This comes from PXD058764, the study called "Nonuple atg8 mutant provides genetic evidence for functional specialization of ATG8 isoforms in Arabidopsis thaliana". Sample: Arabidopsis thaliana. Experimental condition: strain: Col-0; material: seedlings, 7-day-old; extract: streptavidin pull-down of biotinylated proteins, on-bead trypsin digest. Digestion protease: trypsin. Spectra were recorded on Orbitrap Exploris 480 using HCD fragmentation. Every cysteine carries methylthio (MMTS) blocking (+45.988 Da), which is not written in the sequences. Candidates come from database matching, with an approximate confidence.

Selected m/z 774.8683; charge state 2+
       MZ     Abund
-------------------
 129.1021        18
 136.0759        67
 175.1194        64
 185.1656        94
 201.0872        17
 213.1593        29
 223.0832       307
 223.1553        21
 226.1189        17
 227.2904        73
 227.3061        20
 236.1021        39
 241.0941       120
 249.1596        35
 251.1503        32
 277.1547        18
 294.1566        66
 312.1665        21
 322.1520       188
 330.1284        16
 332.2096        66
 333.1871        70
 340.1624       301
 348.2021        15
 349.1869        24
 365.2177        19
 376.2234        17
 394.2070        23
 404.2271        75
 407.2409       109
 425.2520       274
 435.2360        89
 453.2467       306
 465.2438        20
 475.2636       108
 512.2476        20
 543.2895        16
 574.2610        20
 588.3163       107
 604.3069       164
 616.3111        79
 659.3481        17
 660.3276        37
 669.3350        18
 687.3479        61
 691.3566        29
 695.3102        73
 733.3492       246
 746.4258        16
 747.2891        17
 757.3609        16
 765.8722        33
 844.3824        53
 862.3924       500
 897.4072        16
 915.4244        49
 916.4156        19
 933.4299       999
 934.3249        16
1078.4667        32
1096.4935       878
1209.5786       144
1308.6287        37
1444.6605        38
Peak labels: immonium Y at 136.08, y1 at 175.12, int. VI-CO at 185.17, int. AE at 201.09, int. VI at 213.16, b2-H2O at 223.08, b2 at 241.09, int. IY-CO at 249.16, int. IY at 277.15, a3 at 312.17, b3-H2O at 322.15, int. AEE at 330.13, y3 at 333.19, b3 at 340.16, int. VIY at 376.22, y4 at 404.23, a4 at 425.25, b4-H2O at 435.24, b4 at 453.25, y5 at 475.26, a5 at 588.32, y6 at 604.31, b5 at 616.31, a6 at 659.35, b6-H2O at 669.34, b6 at 687.35, y7 at 733.35, p-H2O²⁺ at 765.87, y8-H2O at 844.38, y8 at 862.39, y9-H2O at 915.42, y9 at 933.43, y10 at 1096.49, y11 at 1209.58
Likeliest peptide: SH[Oxidation]VIYAEEEAAGTR
Conf.: moderate
Could also be: none in contention